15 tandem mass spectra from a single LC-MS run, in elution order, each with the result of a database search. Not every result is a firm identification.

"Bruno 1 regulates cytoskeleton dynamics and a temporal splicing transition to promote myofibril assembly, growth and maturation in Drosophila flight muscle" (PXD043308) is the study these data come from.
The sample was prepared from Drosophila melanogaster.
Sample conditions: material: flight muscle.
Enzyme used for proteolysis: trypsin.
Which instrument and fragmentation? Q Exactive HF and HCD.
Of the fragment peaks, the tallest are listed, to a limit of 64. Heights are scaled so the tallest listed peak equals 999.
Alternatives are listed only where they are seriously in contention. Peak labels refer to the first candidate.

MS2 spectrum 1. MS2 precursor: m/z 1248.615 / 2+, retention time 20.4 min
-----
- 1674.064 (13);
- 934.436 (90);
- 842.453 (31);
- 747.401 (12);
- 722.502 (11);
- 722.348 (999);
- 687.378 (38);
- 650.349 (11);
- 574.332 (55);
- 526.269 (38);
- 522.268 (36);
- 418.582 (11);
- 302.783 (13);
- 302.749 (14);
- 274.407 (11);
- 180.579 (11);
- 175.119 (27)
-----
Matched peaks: none made
Best hit: unknown

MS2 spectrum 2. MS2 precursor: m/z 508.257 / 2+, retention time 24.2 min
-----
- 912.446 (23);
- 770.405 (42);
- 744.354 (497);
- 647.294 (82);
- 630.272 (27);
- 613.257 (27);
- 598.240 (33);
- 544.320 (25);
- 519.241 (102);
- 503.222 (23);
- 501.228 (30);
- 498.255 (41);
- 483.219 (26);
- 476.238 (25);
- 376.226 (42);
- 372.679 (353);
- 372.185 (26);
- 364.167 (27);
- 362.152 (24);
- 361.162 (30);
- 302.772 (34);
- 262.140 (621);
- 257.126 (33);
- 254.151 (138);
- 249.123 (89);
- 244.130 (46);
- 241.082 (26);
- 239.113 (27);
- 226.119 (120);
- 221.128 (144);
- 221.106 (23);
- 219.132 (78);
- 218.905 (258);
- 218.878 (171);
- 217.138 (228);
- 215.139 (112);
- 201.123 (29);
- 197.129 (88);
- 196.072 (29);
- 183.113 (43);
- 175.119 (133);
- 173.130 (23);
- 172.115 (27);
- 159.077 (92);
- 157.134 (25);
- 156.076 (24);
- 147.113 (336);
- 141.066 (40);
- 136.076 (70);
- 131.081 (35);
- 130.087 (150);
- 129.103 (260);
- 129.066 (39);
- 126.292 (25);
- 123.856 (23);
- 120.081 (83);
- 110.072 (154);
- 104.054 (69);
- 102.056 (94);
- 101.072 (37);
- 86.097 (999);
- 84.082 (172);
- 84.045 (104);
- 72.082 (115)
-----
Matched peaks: none made
Best hit: not identified

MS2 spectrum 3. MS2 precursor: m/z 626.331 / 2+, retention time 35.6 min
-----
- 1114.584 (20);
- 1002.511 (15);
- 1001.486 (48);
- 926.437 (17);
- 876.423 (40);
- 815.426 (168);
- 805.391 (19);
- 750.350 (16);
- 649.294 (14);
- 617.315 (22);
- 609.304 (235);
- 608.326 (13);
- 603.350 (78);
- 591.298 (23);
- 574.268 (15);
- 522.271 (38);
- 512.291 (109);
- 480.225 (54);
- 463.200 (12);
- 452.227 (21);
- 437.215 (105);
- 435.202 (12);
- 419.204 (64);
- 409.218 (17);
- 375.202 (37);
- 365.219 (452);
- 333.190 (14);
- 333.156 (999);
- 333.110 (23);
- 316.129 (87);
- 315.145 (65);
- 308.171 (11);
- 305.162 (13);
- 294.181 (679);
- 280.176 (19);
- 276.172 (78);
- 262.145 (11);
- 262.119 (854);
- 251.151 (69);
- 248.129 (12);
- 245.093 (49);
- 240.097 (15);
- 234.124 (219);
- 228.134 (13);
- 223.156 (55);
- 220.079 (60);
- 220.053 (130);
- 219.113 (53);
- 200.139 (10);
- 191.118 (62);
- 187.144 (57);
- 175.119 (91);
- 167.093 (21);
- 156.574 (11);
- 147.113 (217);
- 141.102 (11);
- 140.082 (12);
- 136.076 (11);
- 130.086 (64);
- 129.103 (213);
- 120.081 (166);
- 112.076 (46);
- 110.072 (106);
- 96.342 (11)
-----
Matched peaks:
175.119,y1
276.172,y2
815.426,y7
1001.486,y9
1114.584,y10
251.151,b2
437.215,b4
419.204,b4-H2O
480.225,b9-NH3^2
223.156,a2
409.218,a4
617.315,parent-H2O^2
110.072,imm H
Best hit: HLDAQNVTPTR (0.30) or anything else (0.70)

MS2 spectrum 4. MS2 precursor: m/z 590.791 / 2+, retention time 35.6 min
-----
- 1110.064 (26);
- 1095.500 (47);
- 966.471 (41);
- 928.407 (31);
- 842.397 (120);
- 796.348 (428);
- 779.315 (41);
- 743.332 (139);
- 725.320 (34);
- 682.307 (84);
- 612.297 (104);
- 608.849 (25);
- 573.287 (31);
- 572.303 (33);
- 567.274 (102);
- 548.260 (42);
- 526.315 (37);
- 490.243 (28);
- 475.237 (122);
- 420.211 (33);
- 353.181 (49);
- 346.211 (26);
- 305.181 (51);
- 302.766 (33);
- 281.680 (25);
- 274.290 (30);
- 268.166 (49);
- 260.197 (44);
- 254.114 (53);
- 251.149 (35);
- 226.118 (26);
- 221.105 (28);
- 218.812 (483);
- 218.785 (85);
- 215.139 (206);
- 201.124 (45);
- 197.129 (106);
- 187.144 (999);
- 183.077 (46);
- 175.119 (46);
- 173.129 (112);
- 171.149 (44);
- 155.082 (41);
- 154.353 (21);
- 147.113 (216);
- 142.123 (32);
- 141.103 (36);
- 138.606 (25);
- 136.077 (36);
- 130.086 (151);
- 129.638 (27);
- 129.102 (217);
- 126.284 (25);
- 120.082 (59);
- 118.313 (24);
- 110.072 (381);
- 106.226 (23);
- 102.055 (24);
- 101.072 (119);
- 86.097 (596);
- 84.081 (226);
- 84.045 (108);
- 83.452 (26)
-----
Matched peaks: none made
Best hit: no confident match

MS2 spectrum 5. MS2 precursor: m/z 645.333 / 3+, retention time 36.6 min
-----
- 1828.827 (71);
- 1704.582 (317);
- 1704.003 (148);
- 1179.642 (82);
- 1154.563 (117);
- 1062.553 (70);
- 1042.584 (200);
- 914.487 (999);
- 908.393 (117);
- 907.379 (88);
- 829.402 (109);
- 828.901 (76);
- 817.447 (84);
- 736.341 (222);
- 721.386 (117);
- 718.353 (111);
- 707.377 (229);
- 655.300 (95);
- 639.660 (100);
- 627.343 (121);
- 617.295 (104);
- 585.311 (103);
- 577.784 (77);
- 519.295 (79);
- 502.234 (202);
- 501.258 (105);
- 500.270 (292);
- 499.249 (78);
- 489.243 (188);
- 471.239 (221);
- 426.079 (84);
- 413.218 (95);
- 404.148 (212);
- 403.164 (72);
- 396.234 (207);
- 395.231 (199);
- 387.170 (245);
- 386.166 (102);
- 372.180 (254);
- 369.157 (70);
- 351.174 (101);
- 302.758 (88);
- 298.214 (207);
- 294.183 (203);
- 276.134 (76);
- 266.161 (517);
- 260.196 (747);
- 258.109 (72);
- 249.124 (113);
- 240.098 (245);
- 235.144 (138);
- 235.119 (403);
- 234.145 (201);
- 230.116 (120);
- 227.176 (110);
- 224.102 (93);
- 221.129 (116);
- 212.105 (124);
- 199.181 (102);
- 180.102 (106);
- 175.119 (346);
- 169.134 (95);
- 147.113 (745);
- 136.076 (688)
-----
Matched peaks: none made
Best hit: unknown

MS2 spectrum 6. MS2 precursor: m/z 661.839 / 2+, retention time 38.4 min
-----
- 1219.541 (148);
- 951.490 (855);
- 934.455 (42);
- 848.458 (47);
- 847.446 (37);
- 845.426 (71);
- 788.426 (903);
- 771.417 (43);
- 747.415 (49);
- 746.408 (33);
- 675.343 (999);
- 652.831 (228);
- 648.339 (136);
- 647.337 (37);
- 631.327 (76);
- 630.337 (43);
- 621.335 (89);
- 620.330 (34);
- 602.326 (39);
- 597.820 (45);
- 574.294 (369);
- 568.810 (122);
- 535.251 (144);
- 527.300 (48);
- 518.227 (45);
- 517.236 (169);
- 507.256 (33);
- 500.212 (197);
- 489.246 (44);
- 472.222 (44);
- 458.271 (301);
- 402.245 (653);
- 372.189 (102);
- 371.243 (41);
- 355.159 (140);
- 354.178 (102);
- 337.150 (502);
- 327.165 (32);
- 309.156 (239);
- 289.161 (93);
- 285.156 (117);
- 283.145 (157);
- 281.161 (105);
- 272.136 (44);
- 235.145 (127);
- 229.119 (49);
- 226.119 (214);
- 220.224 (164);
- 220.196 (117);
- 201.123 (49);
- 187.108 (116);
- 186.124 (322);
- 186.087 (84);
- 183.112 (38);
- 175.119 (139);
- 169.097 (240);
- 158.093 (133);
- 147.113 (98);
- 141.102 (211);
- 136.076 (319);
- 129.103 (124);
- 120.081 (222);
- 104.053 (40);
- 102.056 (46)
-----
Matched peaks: none made
Best hit: unidentified

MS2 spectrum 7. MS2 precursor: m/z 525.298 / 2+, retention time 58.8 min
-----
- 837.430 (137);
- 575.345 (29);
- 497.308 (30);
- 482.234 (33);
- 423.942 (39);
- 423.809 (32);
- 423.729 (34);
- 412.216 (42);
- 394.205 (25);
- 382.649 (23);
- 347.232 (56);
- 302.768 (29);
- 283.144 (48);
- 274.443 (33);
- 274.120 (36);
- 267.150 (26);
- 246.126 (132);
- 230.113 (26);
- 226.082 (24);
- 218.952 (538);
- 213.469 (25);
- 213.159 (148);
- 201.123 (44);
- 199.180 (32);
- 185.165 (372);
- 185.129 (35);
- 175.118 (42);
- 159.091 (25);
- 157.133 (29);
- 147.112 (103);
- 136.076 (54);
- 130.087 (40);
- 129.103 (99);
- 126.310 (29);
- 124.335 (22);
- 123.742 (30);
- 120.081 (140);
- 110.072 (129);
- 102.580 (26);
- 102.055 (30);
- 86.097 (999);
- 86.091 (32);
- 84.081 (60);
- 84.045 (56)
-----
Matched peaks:
147.112,y1
347.232,y3
575.345,y5
837.430,y7
213.159,b2
129.103,y1-H2O
130.087,y1-NH3
185.165,a2
201.123,int LS
84.081,imm K-NH3
86.097,imm L/I
120.081,imm F
Best hit: IVFDDLSLK (0.30) or anything else (0.70)

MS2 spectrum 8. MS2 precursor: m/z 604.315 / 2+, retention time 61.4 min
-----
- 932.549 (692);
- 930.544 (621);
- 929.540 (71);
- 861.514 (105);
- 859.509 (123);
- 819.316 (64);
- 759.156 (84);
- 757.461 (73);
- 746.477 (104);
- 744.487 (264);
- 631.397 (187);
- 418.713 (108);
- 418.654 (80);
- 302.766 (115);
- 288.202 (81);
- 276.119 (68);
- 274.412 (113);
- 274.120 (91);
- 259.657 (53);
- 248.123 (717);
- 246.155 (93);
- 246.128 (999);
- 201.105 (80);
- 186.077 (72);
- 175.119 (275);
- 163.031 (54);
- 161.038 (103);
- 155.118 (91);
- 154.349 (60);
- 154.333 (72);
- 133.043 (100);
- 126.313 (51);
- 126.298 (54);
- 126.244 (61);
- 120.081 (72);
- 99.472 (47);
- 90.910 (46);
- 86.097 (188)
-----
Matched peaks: none made
Best hit: unassigned

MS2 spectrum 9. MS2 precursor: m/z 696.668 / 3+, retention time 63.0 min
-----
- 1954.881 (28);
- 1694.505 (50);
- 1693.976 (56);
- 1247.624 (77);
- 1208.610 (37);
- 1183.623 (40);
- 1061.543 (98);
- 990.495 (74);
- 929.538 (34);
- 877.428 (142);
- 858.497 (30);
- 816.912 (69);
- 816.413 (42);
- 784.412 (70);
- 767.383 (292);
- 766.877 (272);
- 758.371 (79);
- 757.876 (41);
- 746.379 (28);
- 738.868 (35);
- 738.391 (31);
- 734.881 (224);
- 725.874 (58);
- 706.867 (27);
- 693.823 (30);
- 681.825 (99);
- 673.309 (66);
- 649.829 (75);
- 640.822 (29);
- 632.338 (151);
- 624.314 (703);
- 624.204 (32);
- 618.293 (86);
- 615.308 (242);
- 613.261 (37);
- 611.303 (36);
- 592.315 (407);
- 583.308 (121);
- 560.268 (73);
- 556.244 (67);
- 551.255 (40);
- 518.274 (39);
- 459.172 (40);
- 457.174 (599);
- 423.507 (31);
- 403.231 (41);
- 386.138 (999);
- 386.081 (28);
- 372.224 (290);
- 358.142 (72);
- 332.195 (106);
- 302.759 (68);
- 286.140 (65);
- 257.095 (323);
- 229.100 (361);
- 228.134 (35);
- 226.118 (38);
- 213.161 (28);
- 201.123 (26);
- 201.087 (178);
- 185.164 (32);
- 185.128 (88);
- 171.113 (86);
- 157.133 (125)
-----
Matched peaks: none made
Best hit: no confident match

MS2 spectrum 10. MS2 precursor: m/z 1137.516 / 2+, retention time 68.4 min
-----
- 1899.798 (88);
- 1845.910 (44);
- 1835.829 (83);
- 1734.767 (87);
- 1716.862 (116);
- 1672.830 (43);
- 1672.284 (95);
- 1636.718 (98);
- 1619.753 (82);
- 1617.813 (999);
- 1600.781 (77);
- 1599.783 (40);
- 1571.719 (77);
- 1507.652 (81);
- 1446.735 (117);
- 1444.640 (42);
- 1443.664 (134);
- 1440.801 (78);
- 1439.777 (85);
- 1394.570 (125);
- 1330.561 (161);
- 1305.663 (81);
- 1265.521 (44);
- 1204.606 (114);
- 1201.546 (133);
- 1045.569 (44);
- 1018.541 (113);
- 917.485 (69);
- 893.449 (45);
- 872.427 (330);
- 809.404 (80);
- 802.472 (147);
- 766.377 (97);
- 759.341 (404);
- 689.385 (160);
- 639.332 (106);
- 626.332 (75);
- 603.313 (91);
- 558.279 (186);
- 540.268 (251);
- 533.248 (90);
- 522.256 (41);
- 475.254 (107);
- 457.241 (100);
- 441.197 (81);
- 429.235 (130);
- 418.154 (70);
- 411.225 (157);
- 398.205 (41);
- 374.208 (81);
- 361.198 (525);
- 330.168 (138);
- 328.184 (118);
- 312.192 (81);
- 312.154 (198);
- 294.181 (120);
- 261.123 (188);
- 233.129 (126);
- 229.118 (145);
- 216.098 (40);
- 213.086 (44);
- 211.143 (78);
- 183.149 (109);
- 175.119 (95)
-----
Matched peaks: none made
Best hit: unidentified

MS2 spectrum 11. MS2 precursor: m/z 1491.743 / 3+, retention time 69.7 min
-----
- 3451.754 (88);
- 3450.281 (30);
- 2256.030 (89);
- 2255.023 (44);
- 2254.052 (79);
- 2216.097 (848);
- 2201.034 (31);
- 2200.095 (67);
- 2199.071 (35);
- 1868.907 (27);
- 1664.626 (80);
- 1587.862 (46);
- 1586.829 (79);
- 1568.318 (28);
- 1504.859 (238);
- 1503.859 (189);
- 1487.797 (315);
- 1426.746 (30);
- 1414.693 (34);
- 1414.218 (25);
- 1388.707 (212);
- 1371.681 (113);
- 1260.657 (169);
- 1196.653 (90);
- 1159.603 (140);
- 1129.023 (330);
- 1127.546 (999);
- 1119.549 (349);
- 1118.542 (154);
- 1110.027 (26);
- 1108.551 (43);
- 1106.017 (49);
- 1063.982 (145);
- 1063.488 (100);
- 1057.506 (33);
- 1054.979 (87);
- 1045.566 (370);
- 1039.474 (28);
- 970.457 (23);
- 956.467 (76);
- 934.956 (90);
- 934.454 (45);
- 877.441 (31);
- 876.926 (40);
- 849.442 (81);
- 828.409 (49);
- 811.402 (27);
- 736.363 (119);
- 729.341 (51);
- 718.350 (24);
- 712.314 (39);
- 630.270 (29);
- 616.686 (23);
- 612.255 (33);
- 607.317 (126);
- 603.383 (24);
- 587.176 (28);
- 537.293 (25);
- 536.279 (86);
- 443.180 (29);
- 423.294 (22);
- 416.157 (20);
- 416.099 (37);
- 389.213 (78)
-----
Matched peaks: none made
Best hit: no reliable match

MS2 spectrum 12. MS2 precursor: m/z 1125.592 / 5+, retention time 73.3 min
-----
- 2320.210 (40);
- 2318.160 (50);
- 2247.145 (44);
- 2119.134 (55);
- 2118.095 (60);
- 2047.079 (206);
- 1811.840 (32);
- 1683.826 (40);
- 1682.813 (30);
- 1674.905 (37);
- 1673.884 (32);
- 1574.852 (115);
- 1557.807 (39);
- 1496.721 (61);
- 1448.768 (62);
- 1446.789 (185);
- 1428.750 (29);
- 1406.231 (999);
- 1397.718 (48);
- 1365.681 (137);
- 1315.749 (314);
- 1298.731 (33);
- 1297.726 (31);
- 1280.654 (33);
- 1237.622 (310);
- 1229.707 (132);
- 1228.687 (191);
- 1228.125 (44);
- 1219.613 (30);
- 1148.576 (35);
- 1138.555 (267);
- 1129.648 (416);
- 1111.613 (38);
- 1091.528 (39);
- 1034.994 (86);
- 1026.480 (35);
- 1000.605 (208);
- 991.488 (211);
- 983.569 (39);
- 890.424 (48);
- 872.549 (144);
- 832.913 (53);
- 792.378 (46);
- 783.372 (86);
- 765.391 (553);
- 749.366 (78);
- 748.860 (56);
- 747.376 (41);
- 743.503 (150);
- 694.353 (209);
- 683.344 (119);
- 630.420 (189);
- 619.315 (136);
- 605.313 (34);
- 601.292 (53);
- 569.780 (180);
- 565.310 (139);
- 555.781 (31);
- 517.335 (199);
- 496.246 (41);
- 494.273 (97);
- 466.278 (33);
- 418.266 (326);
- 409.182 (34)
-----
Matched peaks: none made
Best hit: not identified

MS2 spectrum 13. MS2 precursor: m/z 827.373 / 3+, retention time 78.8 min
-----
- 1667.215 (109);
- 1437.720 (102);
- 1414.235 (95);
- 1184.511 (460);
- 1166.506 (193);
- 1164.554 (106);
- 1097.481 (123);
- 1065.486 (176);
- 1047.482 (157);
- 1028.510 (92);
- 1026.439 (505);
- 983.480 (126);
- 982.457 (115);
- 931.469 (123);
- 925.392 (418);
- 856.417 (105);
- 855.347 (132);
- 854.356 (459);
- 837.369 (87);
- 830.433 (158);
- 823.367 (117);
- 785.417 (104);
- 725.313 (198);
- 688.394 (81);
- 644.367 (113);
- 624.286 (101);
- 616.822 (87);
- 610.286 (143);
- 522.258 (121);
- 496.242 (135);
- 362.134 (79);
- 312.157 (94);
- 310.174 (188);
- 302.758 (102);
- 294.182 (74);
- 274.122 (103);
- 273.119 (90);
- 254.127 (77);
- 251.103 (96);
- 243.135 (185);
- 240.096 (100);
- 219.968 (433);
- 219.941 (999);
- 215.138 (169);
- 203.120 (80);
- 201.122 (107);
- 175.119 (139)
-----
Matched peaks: none made
Best hit: unidentified

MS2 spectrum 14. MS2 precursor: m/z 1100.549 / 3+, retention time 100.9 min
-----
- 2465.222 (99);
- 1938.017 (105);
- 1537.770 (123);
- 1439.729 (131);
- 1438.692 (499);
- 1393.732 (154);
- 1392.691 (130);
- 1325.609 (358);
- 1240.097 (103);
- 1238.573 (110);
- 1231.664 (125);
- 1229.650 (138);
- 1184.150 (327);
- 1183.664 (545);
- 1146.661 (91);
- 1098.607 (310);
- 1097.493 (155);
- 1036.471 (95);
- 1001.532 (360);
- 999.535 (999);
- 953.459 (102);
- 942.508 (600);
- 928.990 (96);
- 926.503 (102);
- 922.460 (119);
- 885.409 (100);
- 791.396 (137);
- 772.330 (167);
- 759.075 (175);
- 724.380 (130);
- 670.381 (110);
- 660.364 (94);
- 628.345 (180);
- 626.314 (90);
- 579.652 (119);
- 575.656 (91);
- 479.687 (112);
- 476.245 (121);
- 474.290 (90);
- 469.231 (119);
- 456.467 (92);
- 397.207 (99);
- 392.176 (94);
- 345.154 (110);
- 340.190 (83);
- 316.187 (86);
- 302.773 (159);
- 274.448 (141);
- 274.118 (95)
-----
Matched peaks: none made
Best hit: no peptide assigned

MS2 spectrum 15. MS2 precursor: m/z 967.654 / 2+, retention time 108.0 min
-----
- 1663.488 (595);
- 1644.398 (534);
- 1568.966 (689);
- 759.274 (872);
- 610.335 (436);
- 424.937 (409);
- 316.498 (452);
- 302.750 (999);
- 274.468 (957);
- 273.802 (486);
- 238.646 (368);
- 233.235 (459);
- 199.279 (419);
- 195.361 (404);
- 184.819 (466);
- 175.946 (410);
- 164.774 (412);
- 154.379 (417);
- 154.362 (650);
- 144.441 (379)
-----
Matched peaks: none made
Best hit: unidentified